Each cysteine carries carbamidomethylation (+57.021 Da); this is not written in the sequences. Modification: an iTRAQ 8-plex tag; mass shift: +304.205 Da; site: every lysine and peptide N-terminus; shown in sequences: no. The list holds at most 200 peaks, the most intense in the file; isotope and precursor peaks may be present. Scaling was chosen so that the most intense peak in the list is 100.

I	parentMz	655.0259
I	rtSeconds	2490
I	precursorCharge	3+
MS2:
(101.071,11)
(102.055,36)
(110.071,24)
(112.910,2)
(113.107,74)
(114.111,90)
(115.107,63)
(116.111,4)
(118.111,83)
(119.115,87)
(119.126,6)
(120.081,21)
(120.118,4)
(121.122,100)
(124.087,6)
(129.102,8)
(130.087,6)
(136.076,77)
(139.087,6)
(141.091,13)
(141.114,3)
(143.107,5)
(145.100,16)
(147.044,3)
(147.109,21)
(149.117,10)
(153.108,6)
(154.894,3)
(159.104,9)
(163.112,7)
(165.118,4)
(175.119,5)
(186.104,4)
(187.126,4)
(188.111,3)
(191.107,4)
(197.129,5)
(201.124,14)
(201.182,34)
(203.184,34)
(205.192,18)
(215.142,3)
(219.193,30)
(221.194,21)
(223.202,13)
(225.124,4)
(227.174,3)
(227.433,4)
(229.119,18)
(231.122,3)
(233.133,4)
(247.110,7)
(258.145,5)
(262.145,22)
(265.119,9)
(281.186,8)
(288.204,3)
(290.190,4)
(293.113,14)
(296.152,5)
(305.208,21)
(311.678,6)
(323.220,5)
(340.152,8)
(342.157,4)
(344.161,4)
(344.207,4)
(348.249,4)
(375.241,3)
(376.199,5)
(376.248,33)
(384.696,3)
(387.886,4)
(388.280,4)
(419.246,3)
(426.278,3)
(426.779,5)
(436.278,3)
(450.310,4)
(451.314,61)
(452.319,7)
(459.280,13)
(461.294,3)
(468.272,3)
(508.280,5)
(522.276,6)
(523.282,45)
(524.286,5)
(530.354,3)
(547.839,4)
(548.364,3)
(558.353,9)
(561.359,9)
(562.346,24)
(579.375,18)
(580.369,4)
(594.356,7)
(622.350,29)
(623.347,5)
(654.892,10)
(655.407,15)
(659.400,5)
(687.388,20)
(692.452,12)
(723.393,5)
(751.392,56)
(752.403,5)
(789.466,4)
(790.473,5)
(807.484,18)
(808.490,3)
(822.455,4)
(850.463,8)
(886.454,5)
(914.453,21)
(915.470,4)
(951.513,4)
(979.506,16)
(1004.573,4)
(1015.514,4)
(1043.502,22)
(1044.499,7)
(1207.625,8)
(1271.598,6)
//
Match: AM[Oxidation]VEYEIDLQK
Posterior probability: 99%
PTMs: oxidation on M2
Calculated mass: 1962.0593 Da
Precursor mass error: -1.8 ppm
Intensity explained: 59%
Bond coverage: 10 of 10
Precursor neutral mass: 1962.056 Da
Peak annotations: imm Q at 101.071 | imm E at 102.055 | reporter ion at 113.107 | reporter ion at 114.111 | reporter ion at 115.107 | reporter ion at 116.111 | reporter ion at 118.111 | reporter ion at 119.115 | reporter ion at 120.118 | reporter ion at 121.122 | imm Y at 136.076 | y2++ at 290.190 | a1 at 348.249 | b1 at 376.248 | y1 at 451.314 | y1 isotope at 452.319 | b2 at 523.282 | b2 isotope at 524.286 | b3-CH4SO at 558.353 | y2-H2O at 561.359 | y2-NH3 at 562.346 | y2 at 579.375 | a3 at 594.356 | b3 at 622.350 | b3 isotope at 623.347 | y3 at 692.452 | a4 at 723.393 | b4 at 751.392 | y4-H2O at 789.466 | y4 at 807.484 | y4 isotope at 808.490 | a5 at 886.454 | b5 at 914.453 | b6 at 1043.502 | b6 isotope at 1044.499 | b8 at 1271.598

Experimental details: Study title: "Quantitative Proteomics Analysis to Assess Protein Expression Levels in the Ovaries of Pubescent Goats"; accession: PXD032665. The sample comes from Capra hircus. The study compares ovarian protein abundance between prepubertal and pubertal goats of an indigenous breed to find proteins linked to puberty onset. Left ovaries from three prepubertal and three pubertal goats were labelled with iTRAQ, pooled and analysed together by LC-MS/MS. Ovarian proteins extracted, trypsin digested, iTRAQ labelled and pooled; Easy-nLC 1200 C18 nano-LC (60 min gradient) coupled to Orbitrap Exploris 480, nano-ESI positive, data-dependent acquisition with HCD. Sample conditions: strain: Anhui white goat; material: ovary; itraq mix: prepubertal and pubertal ovaries. The digesting enzyme was trypsin.